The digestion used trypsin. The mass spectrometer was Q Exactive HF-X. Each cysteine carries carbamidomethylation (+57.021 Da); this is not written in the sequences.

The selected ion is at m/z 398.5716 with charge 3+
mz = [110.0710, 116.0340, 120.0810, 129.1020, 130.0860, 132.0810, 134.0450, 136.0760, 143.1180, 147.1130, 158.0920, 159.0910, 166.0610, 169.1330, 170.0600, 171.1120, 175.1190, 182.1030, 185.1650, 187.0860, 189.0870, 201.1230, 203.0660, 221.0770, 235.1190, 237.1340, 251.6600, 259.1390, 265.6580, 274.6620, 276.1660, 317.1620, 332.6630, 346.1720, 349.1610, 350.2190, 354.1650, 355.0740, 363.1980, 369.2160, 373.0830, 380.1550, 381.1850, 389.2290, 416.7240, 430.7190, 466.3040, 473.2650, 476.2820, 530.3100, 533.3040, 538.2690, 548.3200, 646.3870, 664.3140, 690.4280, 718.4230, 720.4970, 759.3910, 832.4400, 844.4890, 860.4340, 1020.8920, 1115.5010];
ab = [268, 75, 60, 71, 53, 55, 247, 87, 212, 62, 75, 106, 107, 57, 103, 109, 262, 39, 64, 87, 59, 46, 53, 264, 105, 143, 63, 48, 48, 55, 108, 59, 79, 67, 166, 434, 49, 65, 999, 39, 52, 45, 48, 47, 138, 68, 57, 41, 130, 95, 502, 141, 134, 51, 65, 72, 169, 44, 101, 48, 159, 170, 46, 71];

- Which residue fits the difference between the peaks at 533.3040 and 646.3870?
  The gap comes to 113.0830. The residue that fits is leucine or isoleucine (L/I), residue mass 113.0841.

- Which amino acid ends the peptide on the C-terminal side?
  Arginine, written R.

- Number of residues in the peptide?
  11 residues in total.

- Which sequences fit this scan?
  {"IVHPTLGISTR": "99%"}

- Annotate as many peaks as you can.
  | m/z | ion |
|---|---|
| 175.1190 | y1 +R |
| 276.1660 | y2 +T |
| 363.1980 | y3 +S |
| 182.1030 | y3²⁺ |
| 476.2820 | y4 +I |
| 533.3040 | y5 +G |
| 646.3870 | y6 +L |
| 844.4890 | y8 +PT |
| 350.2190 | b3 +IVH |
| 548.3200 | b5 +PT |
| 274.6620 | b5²⁺ |
| 718.4230 | b7 +LG |
| 158.0920 | y1-NH3 |
| 259.1390 | y2-NH3 |
| 346.1720 | y3-NH3 |
| 530.3100 | b5-H2O |
| 265.6580 | b5-H2O²⁺ |
| 185.1650 | a2 |
| 690.4280 | a7 |
| 143.1180 | int. LG-CO |
| 171.1120 | int. LG |
| 189.0870 | int. ST |
| 201.1230 | int. IS |
| 235.1190 | int. HP |
| 237.1340 | int. VH |
| 369.2160 | int. PTLG |
| 110.0710 | imm. H |

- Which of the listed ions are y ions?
  y1, y2, y3, y4, y5, y6 and y8.

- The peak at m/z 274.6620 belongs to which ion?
  That peak, m/z 274.6620, is b5²⁺: the first 5 residues (IVHPT), charge 2+.

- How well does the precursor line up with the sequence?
  The m/z calculates to 398.5715, so the error is +0.1 ppm.

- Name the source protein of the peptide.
  Probable serine protease HtrA1 (htrA1, O06291, Mycobacterium tuberculosis), residues 437 to 447.